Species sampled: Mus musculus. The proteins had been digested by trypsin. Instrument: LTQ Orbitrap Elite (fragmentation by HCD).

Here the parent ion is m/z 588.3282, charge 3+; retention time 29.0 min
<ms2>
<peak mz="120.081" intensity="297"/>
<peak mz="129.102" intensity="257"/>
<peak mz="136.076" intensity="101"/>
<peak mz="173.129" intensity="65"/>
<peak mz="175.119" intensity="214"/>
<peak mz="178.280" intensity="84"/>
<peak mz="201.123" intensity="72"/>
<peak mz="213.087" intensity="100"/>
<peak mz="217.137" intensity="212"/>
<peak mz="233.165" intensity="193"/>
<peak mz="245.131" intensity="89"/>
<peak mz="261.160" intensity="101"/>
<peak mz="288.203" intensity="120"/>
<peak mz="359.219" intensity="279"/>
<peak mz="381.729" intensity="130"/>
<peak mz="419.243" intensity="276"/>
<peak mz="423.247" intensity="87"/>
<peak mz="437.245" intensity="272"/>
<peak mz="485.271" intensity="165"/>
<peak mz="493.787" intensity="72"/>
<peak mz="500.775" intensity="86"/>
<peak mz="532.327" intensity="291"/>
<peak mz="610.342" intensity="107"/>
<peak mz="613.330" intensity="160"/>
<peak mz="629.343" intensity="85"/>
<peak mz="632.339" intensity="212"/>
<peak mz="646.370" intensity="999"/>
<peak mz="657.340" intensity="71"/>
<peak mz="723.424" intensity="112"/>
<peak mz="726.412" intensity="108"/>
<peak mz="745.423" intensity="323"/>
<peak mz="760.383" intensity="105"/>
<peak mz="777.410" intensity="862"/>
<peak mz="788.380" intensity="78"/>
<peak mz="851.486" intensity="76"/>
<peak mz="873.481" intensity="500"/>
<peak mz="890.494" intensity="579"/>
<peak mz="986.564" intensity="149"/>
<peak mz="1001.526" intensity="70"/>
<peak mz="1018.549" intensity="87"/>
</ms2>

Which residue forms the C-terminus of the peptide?
R, arginine.

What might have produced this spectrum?
FLKGEGLQLMNLMLR (confidence 99%)

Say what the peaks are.
imm(F): 120.081
y1: 175.119
LM-CO internal: 217.137
a2: 233.165
LM internal: 245.131
b2: 261.160
y2: 288.203
y3: 419.243
b8++: 437.245
b9-NH3++: 485.271
b9++: 493.787
y4: 532.327
y5-NH3: 629.343
b6: 632.339
y5: 646.370
b7: 745.423
y6-NH3: 760.383
y6: 777.410
b8: 873.481
y7: 890.494
b9: 986.564
y8-NH3: 1001.526
y8: 1018.549

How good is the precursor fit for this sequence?
Calc. m/z 588.3284, error -0.3 ppm.

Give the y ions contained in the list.
y1, y2, y3, y4, y5, y6, y7 and y8.